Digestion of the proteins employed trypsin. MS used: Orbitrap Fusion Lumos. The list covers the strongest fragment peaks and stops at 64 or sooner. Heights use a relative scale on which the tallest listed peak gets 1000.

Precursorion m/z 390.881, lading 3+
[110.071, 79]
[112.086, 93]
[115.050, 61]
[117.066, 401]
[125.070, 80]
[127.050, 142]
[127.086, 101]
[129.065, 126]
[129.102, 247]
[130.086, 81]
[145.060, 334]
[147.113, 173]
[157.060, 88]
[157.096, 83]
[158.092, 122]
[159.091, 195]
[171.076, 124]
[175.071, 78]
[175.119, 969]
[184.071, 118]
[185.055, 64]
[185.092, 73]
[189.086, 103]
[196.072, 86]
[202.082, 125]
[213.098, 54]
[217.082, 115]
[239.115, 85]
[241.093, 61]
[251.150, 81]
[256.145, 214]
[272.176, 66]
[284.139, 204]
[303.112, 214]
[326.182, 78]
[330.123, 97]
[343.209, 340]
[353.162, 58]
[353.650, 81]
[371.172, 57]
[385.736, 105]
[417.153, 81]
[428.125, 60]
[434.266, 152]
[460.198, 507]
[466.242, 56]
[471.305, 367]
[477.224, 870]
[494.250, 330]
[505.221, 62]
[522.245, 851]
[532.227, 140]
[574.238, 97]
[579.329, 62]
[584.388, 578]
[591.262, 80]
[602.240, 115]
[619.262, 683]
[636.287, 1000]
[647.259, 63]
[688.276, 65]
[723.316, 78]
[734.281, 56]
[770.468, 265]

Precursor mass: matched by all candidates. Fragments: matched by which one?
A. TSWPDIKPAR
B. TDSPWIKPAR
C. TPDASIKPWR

Chosen: B (TDSPWIKPAR).

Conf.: near certain, 99%
Explained peaks:
ion	m/z
R-NH3 immonium	112.09
y1-NH3	158.09
W immonium	159.09
y1	175.12
a2	189.09
b2	217.08
y3-NH3	326.18
y3	343.21
int SPW-H2O	353.16
int SPW	371.17
y6++	385.74
y7++	434.27
y4	471.31
y5	584.39
y6	770.47